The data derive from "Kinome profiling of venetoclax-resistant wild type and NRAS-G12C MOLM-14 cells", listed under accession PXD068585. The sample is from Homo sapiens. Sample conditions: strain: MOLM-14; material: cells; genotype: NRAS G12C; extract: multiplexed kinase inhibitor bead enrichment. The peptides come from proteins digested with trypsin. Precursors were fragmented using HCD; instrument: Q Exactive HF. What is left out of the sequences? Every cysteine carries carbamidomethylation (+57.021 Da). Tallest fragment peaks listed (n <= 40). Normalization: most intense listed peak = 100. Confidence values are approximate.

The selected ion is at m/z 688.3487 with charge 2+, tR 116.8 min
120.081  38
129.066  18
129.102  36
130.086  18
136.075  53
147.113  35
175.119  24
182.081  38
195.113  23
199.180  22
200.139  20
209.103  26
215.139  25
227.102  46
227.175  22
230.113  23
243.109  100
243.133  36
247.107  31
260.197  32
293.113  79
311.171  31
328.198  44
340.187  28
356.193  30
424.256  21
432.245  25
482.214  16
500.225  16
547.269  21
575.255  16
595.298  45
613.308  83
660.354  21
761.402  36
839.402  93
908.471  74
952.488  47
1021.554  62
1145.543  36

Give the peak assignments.
immonium F (120.081) | immonium Y (136.075) | y1 (182.081) | b2 (209.103) | y2-18 (293.113) | internal-IPE (340.187) | b5-18 (482.214) | b5 (500.225) | b6-18 (595.298) | b6 (613.308) | b8 (839.402) | b9 (952.488)

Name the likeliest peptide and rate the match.
HAFGSIPEIIEY
Probability correct: 0.99

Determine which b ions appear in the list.
b2, b5, b6, b8 and b9.

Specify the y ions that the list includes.
y1.

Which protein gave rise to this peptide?
Tyrosine-protein kinase Tec (TEC, P42680), residues 318 to 329.